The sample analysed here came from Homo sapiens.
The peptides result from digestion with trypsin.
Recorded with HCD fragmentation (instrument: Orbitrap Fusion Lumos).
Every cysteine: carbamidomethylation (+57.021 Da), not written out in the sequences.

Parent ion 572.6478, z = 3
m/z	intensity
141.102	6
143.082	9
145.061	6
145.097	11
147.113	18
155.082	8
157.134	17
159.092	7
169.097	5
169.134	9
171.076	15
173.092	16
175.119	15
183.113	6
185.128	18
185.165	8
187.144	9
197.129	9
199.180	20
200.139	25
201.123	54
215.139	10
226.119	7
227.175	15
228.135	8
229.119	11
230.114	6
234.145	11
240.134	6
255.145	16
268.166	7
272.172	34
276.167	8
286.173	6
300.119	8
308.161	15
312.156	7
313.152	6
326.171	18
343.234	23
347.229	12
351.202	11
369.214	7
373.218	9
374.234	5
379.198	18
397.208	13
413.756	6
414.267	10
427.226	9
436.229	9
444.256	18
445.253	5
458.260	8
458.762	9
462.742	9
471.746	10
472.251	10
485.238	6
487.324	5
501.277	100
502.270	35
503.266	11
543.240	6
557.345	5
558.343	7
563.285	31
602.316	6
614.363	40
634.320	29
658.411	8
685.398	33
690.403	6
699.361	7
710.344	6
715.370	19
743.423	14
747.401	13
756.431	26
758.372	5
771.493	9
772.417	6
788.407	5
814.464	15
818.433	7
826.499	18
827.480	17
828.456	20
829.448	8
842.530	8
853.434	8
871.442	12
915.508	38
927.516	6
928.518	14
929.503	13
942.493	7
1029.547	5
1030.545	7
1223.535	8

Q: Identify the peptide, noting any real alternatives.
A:
1. IATTTASAATAAAIGATPR [0.99]

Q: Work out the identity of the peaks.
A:
- a2, 157.134
- y1, 175.119
- b2, 185.128
- ASA internal, 230.114
- y2-NH3, 255.145
- b3-H2O, 268.166
- y2, 272.172
- b3, 286.173
- b4-H2O, 369.214
- y3, 373.218
- y4-NH3, 427.226
- y4, 444.256
- y5, 501.277
- y6, 614.363
- y7, 685.398
- b8-H2O, 699.361
- y8, 756.431
- b9, 788.407
- y9, 827.480
- b10-H2O, 871.442
- y10, 928.518
- b11-H2O, 942.493